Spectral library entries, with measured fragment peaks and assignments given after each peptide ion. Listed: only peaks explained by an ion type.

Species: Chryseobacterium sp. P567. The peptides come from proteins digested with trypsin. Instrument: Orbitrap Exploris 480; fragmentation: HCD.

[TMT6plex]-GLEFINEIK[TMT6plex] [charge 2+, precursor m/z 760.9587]
120.081	56	immonium F
230.170	100	cleaved tag
249.123	7	int(EF-CO)
277.118	6	int(EF)
287.191	20	b(1)
372.281	15	a(2)
376.276	90	y(1)
400.276	21	b(2)
489.360	38	y(2)
501.322	12	a(3)
529.318	41	b(3)
618.400	12	y(3)
648.389	11	a(4)
676.386	45	b(4)
732.446	30	y(4)
751.953	13	precursor-H2O^2
752.448	18	precursor-NH3^2
789.470	17	b(5)
845.526	15	y(5)
903.513	21	b(6)
992.598	22	y(6)
1004.560	9	a(7)
1032.555	41	b(7)
1121.637	12	y(7)
Probability: 99%

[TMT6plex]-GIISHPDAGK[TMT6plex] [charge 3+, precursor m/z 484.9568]
110.071	100	immonium H
185.092	15	int(PD-CO)
197.103	4	int(SH-CO)
213.087	24	int(PD)
225.098	2	int(SH)
230.170	14	cleaved tag
235.119	1	int(HP)
284.124	6	int(PDA)
287.191	6	b(1)
349.706	2	y(5)-H2O^2
358.711	25	y(5)^2
360.224	3	b(5)-H2O^2
369.229	5	b(5)^2
372.281	11	a(2)
376.276	10	y(1)
400.276	26	b(2)
418.234	2	y(6)-H2O^2
433.297	28	y(2)
475.269	10	b(7)^2
478.954	1	precursor-H2O^3
504.334	63	y(3)
510.788	1	b(8)^2
513.359	36	b(3)
572.397	8	a(4)
582.381	24	b(4)-H2O
600.391	81	b(4)
601.349	2	y(4)-H2O
602.338	2	y(4)-NH3
619.361	62	y(4)
698.402	2	y(5)-H2O
709.455	22	a(5)
716.413	50	y(5)
719.440	6	b(5)-H2O
737.450	16	b(5)
940.504	1	y(7)
Probability: 99%

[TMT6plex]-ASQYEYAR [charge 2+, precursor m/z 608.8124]
112.087	7	immonium R-NH3
136.076	83	immonium Y
157.109	3	y(1)-H2O
158.092	18	y(1)-NH3
175.119	79	y(1)
207.112	3	int(YA-CO)
216.098	7	int(SQ)
229.130	20	y(2)-NH3
230.170	51	cleaved tag
235.107	5	int(YA)
246.156	6	y(2)
273.212	17	a(1)
293.113	8	int(YE)
301.207	19	b(1)
360.245	6	a(2)
388.240	12	b(2)
392.195	11	y(3)-NH3
409.220	36	y(3)
488.302	6	a(3)
508.202	5	int(SQYE)
516.298	49	b(3)
599.808	8	precursor-H2O^2
600.301	5	precursor-NH3^2
651.366	11	a(4)
679.360	36	b(4)
701.324	11	y(5)
780.409	19	a(5)
808.403	100	b(5)
829.382	7	y(6)
916.414	30	y(7)
943.473	10	a(6)
971.466	35	b(6)
1042.497	14	b(7)
Probability: 99%